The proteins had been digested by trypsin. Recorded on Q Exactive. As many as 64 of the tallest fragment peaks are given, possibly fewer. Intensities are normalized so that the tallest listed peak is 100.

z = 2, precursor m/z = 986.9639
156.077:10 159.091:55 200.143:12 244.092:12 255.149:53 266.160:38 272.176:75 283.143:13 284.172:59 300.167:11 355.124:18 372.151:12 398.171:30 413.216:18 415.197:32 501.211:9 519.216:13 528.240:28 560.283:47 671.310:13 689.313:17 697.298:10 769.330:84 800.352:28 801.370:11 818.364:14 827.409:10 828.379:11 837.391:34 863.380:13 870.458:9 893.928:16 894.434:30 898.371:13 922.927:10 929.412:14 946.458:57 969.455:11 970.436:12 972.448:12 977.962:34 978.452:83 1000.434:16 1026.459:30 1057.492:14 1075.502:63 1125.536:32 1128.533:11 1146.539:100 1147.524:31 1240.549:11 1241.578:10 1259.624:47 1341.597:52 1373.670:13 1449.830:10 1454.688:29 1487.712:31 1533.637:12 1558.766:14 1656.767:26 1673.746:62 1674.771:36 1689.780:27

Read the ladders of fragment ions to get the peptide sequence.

The precursor has m/z 986.9639 and charge 2+, which gives a neutral mass of 1971.913 Da.

y series, C-terminal residue first, counted from water plus a proton (19.018):
y2 284.172: +265.154 = possibly H + K (order not shown)
y3 413.216: +129.044 = E
y4 560.283: +147.067 = F
y5 689.313: +129.030 = E
y6 818.364: +129.051 = E
y7 946.458: +128.094 = K
y8 1075.502: +129.044 = E
y9 1146.539: +71.037 = A
y10 1259.624: +113.085 = L/I
y11 1373.670: +114.046 = N
y12 1487.712: +114.042 = N
y13 1558.766: +71.054 = A
From: last y ion; to: whole peptide (MH+); difference: 414.15 = an unassigned stretch

b ladder, starting at 1.007 for a proton, read from the N-terminus:
b2 300.167: +299.160 = possibly L/I + W (order not shown)
b3 415.197: +115.030 = D
b? 827.409: +412.212 = an unassigned stretch
b? 1689.780: +862.371 = an unassigned stretch
Going from the last b ion to the whole peptide (MH+ minus water): 265.13 = possibly H + Q (order not shown)

These steps get as far as <gap 299.160>DANNLAEKEEFE<gap 265.154>, leaving the gaps open. L is written for L/I.

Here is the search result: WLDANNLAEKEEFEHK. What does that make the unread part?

299.160 Da is WL, whose residues add up to 299.163.
265.154 Da is HK, whose residues add up to 265.154.
The whole peptide comes to 1971.933 Da, against 1971.913 measured.

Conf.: 0.90
Assigned peaks:
ion	m/z
y9	1146.539
precursor-NH3 2+	978.452
a2	272.176
y8	1075.502
y14	1673.746
y2	284.172
y7	946.458
imm. W	159.091
y4	560.283
y10	1259.624
y2-H2O	266.160
y14 2+	837.391
precursor-H2O 2+	977.962
b3	415.197
y12	1487.712
y15 2+ isotope	894.434
y6-H2O	800.352
b14	1689.780
y14-NH3	1656.767
y3	413.216
y5	689.313
y15 2+	893.928
y13	1558.766
y6	818.364
y8-H2O	1057.492
y11	1373.670
y5-H2O	671.310
y9-H2O	1128.533
y14-H2O 2+	828.379
b2	300.167
b7	827.409
b6-NH3	697.298